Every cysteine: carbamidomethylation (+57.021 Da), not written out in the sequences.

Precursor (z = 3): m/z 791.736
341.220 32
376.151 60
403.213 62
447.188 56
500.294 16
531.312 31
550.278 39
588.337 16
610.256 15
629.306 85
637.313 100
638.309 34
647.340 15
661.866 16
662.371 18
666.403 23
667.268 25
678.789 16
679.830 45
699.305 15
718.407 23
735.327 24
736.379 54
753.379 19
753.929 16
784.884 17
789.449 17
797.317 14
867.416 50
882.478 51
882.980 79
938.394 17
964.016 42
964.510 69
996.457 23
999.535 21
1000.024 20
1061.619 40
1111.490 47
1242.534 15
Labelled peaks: {"y5": 666.403, "y9": 1061.619, "y9^2": 531.312, "y10^2 +N": 588.337, "y11^2 +F": 661.866, "y12^2 +I": 718.407, "y13^2 +A": 753.929, "y14^2 +A": 789.449, "y16^2 +GE": 882.478, "y17^2 +Y": 964.016, "y18^2 +A": 999.535, "b3 +DPY": 376.151, "b4 +A": 447.188, "b5 +Y": 610.256, "b6 +G": 667.268, "b9 +EAA": 938.394, "y11^2+i": 662.371, "y16^2+i": 882.980, "y17^2+i": 964.510}
Proposed peptide: DPYAYGEAAIFNPGQLHLLQR
Match probability: 99%
Chemical formula: C109H161N29O31
Cleavages seen: 11 of 20
Neutral mass: 2372.186 Da
Residues whose order the peaks leave open: D1-Y3, P13-L16, H17-R21

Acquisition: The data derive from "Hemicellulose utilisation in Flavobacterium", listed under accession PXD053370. Derived from Flavobacterium sp. F52. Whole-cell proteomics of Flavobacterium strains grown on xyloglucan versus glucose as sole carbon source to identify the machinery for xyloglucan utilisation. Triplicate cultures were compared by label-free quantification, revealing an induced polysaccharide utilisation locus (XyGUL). The sample was digested using trypsin. Measurements were performed with Orbitrap Fusion as the instrument.